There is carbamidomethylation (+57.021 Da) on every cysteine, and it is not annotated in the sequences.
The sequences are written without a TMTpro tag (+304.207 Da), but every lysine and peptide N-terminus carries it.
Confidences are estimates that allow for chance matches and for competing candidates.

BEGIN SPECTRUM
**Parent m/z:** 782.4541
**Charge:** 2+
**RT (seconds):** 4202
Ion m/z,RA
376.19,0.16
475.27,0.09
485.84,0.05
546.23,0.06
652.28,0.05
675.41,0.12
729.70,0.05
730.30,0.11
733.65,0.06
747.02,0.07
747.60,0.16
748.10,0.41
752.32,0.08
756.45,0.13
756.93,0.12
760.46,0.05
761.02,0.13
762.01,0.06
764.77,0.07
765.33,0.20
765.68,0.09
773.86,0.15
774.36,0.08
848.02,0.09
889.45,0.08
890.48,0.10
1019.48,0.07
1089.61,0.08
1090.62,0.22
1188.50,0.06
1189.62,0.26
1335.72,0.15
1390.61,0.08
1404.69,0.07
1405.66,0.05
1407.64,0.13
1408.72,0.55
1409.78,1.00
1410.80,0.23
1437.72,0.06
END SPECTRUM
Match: AVAELTVAATASR (prob. 0.90)
Mods: only the fixed ones | Monoisotopic mass: 1562.8953 Da | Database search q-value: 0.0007 | Protein match: Monooxygenase (KY5_6676, A0A291QJQ1) | Residues: 347-359 | Organism: Streptomyces formicae | Neutral mass: 1562.894 Da | Order not shown by the fragments: E4-R13
Explained peaks:
mz,ion
376.19,b1
475.27,b2
546.23,b3
675.41,b4 or y7
760.46,a5
774.36,precursor-17^2
1089.61,y11
1188.50,y12

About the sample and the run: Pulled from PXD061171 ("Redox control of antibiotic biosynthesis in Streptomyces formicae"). The material is from Streptomyces formicae. Enzyme: trypsin. MS2 spectra: CID, acquired on Orbitrap Eclipse. Fragments were measured at unit resolution, so match them within 0.5 m/z.